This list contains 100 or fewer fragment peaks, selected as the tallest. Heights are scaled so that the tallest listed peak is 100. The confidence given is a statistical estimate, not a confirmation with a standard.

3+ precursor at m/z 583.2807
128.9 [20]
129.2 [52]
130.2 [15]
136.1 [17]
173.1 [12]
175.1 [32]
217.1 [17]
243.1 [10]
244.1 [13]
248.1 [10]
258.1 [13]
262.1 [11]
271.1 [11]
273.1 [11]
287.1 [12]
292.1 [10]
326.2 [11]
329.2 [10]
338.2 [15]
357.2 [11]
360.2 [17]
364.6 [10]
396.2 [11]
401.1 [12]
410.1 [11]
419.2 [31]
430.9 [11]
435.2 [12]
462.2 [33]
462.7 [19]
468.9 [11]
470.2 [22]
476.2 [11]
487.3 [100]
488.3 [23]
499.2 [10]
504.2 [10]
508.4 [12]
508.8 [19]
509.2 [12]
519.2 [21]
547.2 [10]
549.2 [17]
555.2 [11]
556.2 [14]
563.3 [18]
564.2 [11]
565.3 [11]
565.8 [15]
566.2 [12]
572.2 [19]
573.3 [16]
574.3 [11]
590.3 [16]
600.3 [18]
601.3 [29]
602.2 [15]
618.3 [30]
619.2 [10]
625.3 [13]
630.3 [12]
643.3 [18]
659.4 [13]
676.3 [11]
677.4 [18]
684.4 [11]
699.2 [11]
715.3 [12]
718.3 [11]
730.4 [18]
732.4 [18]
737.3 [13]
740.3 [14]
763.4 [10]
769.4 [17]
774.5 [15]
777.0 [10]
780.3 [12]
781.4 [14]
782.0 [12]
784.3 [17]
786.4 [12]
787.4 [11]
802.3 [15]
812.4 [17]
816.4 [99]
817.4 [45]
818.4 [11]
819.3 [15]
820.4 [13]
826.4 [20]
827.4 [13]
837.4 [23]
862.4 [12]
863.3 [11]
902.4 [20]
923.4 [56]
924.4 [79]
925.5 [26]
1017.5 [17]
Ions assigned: y1 +R = 175.1; y4 +PSQ = 487.3; y5 +I = 600.3; y7 +SE = 816.4; y9(2+) +SI = 508.8; b2 +NM[+15.9949] = 262.1; b4 +EA = 462.2; b5 +G = 519.2; b6 +V = 618.3; b7 +N = 732.4; b8 +S = 819.3; b8(2+) = 410.1; b6-NH3 = 601.3; b7-NH3 = 715.3; b2-H2O or y4(2+) = 244.1; y10(2+) or b11-H2O(2+) = 565.8; y4+i = 488.3; b6-NH3+i = 602.2; b6+i = 619.2
Proposed peptide: NM[+15.9949]EAGVNSISEIPSQR - 99%
Monoisotopic mass: 1746.8207 Da
Precursor error: -0.2 ppm
Share of listed intensity explained: 29%
Backbone bonds with an ion: 10 of 15
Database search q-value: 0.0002
From protein: Beta-ketoacyl synthase (Tery_3819, Q10Y11)
Protein positions: 31-46
Measured neutral mass: 1746.820 Da

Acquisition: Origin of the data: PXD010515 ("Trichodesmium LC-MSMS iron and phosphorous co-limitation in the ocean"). The analysed material came from Trichodesmium erythraeum IMS101. Experimental condition: strain: IMS101. Digest: trypsin. Measured on Orbitrap Fusion. Fragment m/z values are accurate only to about 0.5.